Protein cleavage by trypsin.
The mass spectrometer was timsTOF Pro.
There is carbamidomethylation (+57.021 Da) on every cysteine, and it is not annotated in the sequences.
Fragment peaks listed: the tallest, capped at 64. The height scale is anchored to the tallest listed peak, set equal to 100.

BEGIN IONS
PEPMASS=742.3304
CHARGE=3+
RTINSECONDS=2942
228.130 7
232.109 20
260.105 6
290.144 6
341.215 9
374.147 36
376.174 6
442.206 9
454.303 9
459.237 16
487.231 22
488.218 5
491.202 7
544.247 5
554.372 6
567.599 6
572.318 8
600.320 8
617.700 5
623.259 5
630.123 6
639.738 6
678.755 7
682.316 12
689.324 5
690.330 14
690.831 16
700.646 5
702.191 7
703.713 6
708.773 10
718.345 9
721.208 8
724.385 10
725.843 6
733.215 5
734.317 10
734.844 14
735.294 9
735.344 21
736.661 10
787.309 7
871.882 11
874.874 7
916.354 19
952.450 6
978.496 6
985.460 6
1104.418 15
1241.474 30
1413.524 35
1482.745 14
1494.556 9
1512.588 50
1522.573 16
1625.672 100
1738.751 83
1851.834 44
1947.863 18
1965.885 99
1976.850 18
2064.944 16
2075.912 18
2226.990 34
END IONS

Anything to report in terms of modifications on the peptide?
No modifications to list.

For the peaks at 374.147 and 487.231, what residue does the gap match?
The gap is 113.084, which matches leucine or isoleucine (L/I), residue mass 113.084.

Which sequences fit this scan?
{"CVNIILVGDHGMEEAHCDR": "99%"}

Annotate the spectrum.
a2 232.109
b2 260.105
y2 290.144
int. NII 341.215
b3 374.147
int. NIIL 454.303
a4 459.237
b4 487.231
a5 572.318
b5 600.320
y11++ 678.755
precursor-NH3+++ 736.661
y6 787.309
y7 916.354
y9 1104.418
y10 1241.474
y12 1413.524
y13 1512.588
y14 1625.672
y15 1738.751
y16 1851.834
y17-H2O 1947.863
y17 1965.885
y18 2064.944

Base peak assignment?
The ion at m/z 1625.672 is y14, corresponding to the last 14 residues (LVGDHGMEEAHCDR), charge 1+.

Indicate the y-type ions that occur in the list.
y2, y6, y7, y9, y10, y11, y12, y13, y14, y15, y16, y17 and y18.

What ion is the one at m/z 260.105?
m/z 260.105 is labelled b2, which refers to the first 2 residues (CV), charge 1+.

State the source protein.
Autotaxin isoform X1 (enpp2, A0A6P6MQN3, Carassius auratus), residues 346 to 364; the same sequence is also encoded elsewhere (other genes: 4).